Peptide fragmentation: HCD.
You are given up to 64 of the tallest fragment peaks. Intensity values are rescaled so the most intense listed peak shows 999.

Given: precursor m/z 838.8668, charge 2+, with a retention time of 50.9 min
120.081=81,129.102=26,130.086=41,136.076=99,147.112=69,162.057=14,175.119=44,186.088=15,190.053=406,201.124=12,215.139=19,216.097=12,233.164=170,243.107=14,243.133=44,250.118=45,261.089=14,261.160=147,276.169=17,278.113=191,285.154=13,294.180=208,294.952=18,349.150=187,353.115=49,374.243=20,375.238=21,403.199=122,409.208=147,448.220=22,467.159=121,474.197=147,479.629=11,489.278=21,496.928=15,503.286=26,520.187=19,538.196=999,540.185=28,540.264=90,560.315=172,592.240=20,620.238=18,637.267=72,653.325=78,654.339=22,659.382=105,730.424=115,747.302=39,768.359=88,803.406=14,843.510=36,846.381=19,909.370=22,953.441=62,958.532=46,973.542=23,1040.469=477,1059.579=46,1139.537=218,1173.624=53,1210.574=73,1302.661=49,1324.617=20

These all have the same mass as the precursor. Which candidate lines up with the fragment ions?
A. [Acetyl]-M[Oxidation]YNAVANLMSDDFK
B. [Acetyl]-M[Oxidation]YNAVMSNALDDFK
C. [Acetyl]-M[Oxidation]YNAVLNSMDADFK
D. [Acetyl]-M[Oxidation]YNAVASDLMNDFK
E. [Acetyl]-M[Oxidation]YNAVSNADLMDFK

Candidate E.

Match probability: 0.99
Peak identities: 147.112 (y1), 294.180 (y2), 409.208 (y3), 653.325 (y5), 768.359 (y6), 953.441 (y8), 1040.469 (y9), 1139.537 (y10), 1210.574 (y11), 1324.617 (y12), 190.053 (b1), 353.115 (b2), 467.159 (b3), 538.196 (b4), 637.267 (b5), 909.370 (b8), 129.102 (y1-H2O), 130.086 (y1-NH3), 276.169 (y2-H2O), 474.197 (b4-CH4SO), 520.187 (b4-H2O), 620.238 (b5-NH3), 162.057 (a1), 186.088 (NA internal), 250.118 (YN-CO internal), 278.113 (YN internal), 285.154 (NAV internal), 349.150 (YNA internal), 448.220 (YNAV internal), 120.081 (Imm-F), 136.076 (Imm-Y)